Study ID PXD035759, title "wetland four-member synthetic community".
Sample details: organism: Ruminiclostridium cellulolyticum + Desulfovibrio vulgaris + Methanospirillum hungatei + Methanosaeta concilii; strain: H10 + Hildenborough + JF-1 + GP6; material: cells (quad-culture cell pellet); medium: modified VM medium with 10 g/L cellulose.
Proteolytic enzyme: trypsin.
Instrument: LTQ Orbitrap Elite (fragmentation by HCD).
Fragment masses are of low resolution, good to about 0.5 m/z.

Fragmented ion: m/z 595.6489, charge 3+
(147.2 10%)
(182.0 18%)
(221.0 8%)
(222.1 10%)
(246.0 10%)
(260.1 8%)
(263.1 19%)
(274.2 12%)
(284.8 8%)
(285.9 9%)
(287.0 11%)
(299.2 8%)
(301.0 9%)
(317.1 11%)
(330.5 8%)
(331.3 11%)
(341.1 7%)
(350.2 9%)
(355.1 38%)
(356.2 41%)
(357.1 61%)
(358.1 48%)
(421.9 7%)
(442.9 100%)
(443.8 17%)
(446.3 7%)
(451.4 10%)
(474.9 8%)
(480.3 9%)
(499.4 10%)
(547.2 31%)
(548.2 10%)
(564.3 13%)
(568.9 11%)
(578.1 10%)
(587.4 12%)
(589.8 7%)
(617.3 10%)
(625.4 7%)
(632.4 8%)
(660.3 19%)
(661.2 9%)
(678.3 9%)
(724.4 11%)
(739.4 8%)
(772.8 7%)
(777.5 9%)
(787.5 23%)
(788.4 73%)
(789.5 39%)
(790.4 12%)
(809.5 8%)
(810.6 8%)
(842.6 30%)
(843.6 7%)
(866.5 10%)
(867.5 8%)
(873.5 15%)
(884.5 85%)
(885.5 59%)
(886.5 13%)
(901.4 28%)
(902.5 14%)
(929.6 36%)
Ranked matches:
- RNM[Oxidation]ELQIPGINNEIK	0.99
Chemical formula: C75H129N23O25S
Mass error: -0.1 ppm
Intensity explained: 47%
Bonds covered: 8 of 14
Protein match: Outer membrane protein-like protein (Ccel_3396, B8I1P9)
Residues: 306-320
Observed mass: 1783.925 Da
Peaks accounted for:
(147.2 10%) <y1>
(182.0 18%) <none>
(221.0 8%) <none>
(222.1 10%) <none>
(246.0 10%) <none>
(260.1 8%) <y2>
(263.1 19%) <none>
(274.2 12%) <b4^2+>
(284.8 8%) <none>
(285.9 9%) <none>
(287.0 11%) <none>
(299.2 8%) <none>
(301.0 9%) <none>
(317.1 11%) <none>
(330.5 8%) <none>
(331.3 11%) <none>
(341.1 7%) <none>
(350.2 9%) <none>
(355.1 38%) <none>
(356.2 41%) <none>
(357.1 61%) <none>
(358.1 48%) <none>
(421.9 7%) <none>
(442.9 100%) <y8^2+>
(443.8 17%) <none>
(446.3 7%) <none>
(451.4 10%) <b7^2+>
(474.9 8%) <none>
(480.3 9%) <none>
(499.4 10%) <y9^2+>
(547.2 31%) <b4>
(548.2 10%) <b4 isotope>
(564.3 13%) <none>
(568.9 11%) <none>
(578.1 10%) <none>
(587.4 12%) <none>
(589.8 7%) <prec-H2O^3+>
(617.3 10%) <y5>
(625.4 7%) <none>
(632.4 8%) <none>
(660.3 19%) <b5>
(661.2 9%) <b5 isotope>
(678.3 9%) <none>
(724.4 11%) <none>
(739.4 8%) <none>
(772.8 7%) <none>
(777.5 9%) <none>
(787.5 23%) <y7>
(788.4 73%) <b6>
(789.5 39%) <b6 isotope>
(790.4 12%) <none>
(809.5 8%) <none>
(810.6 8%) <none>
(842.6 30%) <none>
(843.6 7%) <none>
(866.5 10%) <y8-H2O>
(867.5 8%) <none>
(873.5 15%) <none>
(884.5 85%) <y8>
(885.5 59%) <y8 isotope>
(886.5 13%) <none>
(901.4 28%) <b7>
(902.5 14%) <b7 isotope>
(929.6 36%) <none>